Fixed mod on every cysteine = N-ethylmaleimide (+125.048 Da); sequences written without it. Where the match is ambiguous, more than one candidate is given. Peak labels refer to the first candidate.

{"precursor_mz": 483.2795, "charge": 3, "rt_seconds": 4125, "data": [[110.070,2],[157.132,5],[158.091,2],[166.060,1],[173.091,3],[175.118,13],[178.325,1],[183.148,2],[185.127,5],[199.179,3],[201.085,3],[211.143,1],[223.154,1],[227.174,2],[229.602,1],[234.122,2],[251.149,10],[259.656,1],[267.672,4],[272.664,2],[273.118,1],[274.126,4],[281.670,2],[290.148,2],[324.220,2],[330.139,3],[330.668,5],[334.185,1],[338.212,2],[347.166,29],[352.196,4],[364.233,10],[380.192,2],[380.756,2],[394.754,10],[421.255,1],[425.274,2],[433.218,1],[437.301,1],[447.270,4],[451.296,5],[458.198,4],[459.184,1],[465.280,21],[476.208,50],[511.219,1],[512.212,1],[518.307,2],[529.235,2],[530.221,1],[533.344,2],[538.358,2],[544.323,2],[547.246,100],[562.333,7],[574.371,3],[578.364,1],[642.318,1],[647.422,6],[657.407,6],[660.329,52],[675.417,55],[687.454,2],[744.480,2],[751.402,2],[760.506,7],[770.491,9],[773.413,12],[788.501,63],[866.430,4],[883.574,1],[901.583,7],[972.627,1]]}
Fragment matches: 175.12 (y_1 +R), 290.15 (y_2 +D), 347.17 (y_3 +G), 476.21 (y_4 +E), 547.25 (y_5 +A), 274.13 (y_5++), 660.33 (y_6 +L), 330.67 (y_6++), 773.41 (y_7 +L), 251.15 (b_2 +IH), 364.23 (b_3 +L), 465.28 (b_4 +T), 562.33 (b_5 +P), 281.67 (b_5++), 675.42 (b_6 +L), 338.21 (b_6++), 788.50 (b_7 +L), 394.75 (b_7++), 901.58 (b_8 +L), 451.30 (b_8++), 972.63 (b_9 +A), 158.09 (y_1-NH3), 273.12 (y_2-NH3), 330.14 (y_3-NH3), 458.20 (y_4-H2O), 459.18 (y_4-NH3), 229.60 (y_4-H2O++), 529.24 (y_5-H2O), 530.22 (y_5-NH3), 642.32 (y_6-H2O), 447.27 (b_4-H2O), 544.32 (b_5-H2O), 272.66 (b_5-H2O++), 657.41 (b_6-H2O), 770.49 (b_7-H2O), 883.57 (b_8-H2O), 223.15 (a_2), 647.42 (a_6), 760.51 (a_7), 157.13 (internal LA-CO), 173.09 (internal AE-CO), 183.15 (internal PL-CO), 185.13 (internal LA), 199.18 (internal LL-CO), 201.09 (internal AE), 211.14 (internal PL), 227.17 (internal LL), 334.19 (internal HLT-H2O), 352.20 (internal HLT), 425.27 (internal LTPL), 110.07 (imm H)
Peptide call: IHLTPLLLAEGDR
Chance of being right: 0.99
Calculated monoisotopic mass: 1446.8195 Da
Bonds covered: 11 of 12
Neutral mass: 1446.817 Da
Stretches of unproven order: I1-H2

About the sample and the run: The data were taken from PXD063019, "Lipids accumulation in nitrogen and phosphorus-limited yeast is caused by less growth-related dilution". The study covers Yarrowia lipolytica and Rhodotorula toruloides. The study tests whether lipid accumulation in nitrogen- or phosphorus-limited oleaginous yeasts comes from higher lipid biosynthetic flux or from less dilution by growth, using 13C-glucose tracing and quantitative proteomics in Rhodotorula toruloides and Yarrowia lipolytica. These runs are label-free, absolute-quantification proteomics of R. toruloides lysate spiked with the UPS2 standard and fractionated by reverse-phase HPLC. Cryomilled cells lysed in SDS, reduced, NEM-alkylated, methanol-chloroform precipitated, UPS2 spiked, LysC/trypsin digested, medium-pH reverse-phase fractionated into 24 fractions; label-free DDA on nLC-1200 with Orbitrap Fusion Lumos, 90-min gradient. Sample conditions: strain: IFO0880; material: cells; method: label-free data-dependent acquisition, Orbitrap Fusion Lumos. The protein sample was treated with trypsin for digestion. The data were collected using HCD fragmentation.